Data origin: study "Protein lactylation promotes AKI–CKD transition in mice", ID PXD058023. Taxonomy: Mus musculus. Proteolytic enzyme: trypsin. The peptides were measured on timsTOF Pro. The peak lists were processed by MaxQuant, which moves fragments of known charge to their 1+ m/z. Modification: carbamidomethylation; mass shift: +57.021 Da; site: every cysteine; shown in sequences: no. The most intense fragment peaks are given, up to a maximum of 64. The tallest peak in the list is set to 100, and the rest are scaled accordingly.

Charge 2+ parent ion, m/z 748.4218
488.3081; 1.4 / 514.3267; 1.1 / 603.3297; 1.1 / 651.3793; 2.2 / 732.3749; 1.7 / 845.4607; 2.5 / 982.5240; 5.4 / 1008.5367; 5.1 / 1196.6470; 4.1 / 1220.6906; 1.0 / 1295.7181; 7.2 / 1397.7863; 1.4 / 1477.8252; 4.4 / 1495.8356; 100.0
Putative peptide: VTVK[+86.0368]HLEDIVEK (90%)
Mods: hydroxyisobutyrylation on K4
Molecular formula: C67H114N16O22
Mass error: -0.2 ppm
Intensity explained: 96%
Bonds covered: 8 of 11
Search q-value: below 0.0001
Protein match: Ribosome-binding protein 1 (Rrbp1, Q99PL5)
Protein positions: 1371-1382
Peak identities:
- 488.3081: y4
- 514.3267: b4
- 603.3297: y5
- 651.3793: b5
- 732.3749: y6
- 845.4607: y7
- 982.5240: y8
- 1008.5367: b8
- 1196.6470: y9
- 1220.6906: b10
- 1295.7181: y10
- 1495.8356: parent